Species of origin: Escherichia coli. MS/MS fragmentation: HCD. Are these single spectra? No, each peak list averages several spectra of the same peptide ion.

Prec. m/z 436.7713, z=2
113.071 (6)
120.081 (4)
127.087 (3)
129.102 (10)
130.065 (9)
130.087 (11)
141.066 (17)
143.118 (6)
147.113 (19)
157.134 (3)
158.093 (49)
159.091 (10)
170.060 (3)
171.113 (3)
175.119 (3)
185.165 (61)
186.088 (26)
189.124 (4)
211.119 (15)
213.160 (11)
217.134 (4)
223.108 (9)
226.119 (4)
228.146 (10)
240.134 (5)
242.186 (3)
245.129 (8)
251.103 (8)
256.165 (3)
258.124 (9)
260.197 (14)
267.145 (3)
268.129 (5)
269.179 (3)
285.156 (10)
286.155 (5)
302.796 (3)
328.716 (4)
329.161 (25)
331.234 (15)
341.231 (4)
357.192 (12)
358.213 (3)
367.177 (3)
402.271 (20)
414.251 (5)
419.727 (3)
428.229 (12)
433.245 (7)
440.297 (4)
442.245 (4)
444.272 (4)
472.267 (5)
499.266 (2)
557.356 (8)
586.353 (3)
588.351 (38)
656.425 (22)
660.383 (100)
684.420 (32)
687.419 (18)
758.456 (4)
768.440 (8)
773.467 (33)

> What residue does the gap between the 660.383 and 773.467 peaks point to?
The gap amounts to 113.084; the matching residue is leucine or isoleucine (L/I) at residue mass 113.084.

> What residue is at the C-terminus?
Glycine (G).

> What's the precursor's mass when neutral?
871.528 Da, the result of (m/z minus 1.00728) times 2.

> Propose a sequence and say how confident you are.
VIARPFIG (99%)

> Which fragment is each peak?
189.124: y2 | 433.245: y4 | 660.383: y6 | 773.467: y7 | 213.160: b2 | 440.297: b4 | 269.179: b5++ | 684.420: b6 | 171.113: y2-H2O | 185.165: a2 | 656.425: a6 | 341.231: int. IAR | 358.213: int. PFI | 472.267: int. ARPF | 120.081: imm. F

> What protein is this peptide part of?
Phosphopentomutase (deoB, P0A6K6), residues 211 to 218.

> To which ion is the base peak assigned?
mz=660.383; ion=y6; description=the last 6 residues (ARPFIG), charge 1+

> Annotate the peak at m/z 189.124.
Peak m/z 189.124 -> y2: the last 2 residues (IG), charge 1+.

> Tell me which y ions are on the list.
y2, y4, y6 and y7.